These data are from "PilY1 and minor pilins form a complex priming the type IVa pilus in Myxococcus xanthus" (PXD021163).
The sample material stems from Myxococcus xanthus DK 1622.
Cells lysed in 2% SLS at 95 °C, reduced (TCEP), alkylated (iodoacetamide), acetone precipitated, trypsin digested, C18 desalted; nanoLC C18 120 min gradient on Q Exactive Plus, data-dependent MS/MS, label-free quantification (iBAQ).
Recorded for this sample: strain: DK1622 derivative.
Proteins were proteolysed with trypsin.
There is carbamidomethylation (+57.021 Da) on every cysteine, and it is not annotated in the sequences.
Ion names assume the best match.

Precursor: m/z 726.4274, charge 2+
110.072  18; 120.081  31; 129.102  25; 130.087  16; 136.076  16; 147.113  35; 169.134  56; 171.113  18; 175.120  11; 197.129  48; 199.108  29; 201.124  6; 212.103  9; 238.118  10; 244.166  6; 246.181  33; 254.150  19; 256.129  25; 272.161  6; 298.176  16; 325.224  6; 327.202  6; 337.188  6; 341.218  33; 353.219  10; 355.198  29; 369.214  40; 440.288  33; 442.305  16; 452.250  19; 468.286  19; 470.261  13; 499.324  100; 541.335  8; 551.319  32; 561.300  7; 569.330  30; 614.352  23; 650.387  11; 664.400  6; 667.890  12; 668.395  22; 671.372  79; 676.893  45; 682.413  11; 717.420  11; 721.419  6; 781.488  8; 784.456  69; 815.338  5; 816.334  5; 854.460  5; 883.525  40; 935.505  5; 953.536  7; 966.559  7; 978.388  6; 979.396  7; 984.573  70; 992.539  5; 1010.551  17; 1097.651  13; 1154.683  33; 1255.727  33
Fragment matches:
129.102  y1-H2O
130.087  y1-NH3
147.113  y1
169.134  a2
171.113  internal GL
197.129  b2
199.108  internal PT
201.124  internal TV
238.118  internal PTG-H2O
246.181  y2
254.150  internal GPV
256.129  internal PTG
272.161  internal TGL
298.176  b3
327.202  a4
337.188  b4-H2O
353.219  internal GPVV
355.198  b4
369.214  internal PTGL
440.288  a5
442.305  y4
468.286  b5
470.261  internal PTGLT
499.324  y5
541.335  a6
551.319  b6-H2O
569.330  b6
614.352  y6
650.387  b7-H2O
667.890  y14-H2O++
668.395  b7
671.372  y7
676.893  y14++
717.420  prec-H2O++
781.488  b8
784.456  y8
883.525  y9
953.536  b10
966.559  y10-H2O
984.573  y10
992.539  b11-H2O
1010.551  b11
1097.651  y11
1154.683  y12
1255.727  y13
Peptide call: VPTGLTVLGN[Deamidated]GPVVK, 0.99
PTMs: deamidation on N10; Precursor mass error: +0.5 ppm; Share of listed intensity explained: 85%; Cleavages seen: 13 of 14; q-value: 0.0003; Precursor neutral mass: 1450.840 Da; Stretches of unproven order: P12-V13